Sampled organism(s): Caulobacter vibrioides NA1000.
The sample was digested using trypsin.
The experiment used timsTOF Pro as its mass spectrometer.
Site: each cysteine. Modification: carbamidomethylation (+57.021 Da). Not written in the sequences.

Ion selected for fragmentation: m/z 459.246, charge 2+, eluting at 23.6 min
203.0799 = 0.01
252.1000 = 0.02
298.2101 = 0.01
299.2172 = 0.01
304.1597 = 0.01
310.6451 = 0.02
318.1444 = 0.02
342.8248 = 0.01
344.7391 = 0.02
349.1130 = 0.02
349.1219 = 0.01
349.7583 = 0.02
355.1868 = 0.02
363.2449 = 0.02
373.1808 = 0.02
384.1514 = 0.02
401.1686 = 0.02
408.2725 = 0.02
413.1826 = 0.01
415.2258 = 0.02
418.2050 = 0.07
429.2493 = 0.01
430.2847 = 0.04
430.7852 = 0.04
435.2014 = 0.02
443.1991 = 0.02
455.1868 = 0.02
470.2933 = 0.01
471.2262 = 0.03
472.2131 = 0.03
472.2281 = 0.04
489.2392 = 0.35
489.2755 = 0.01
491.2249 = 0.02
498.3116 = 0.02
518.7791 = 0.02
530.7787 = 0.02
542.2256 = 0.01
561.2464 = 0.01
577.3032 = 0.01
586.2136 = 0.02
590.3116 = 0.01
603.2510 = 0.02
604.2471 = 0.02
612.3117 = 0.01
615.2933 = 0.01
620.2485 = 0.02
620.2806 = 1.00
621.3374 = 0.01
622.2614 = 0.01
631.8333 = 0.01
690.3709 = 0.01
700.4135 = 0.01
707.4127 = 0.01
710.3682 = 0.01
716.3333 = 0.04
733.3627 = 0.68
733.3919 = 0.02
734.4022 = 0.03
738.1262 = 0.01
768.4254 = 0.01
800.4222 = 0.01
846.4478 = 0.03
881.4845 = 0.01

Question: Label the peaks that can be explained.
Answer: y2 at 304.1597; y3 at 418.2050; y4 at 489.2392; y5 at 620.2806; y5 2+ at 310.6451; y6 at 733.3627; y7 at 846.4478; b3 at 298.2101; b4 at 429.2493; y4-H2O at 471.2262; y4-NH3 at 472.2131; y5-NH3 at 603.2510; y6-NH3 at 716.3333

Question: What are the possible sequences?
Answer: ALIMANER
Chance of being right: 0.99

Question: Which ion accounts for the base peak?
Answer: The peak at m/z 620.2806 belongs to y5, i.e. the last 5 residues (MANER), charge 1+.

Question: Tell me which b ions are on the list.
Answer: b3 and b4.

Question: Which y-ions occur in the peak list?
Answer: y2, y3, y4, y5, y6 and y7.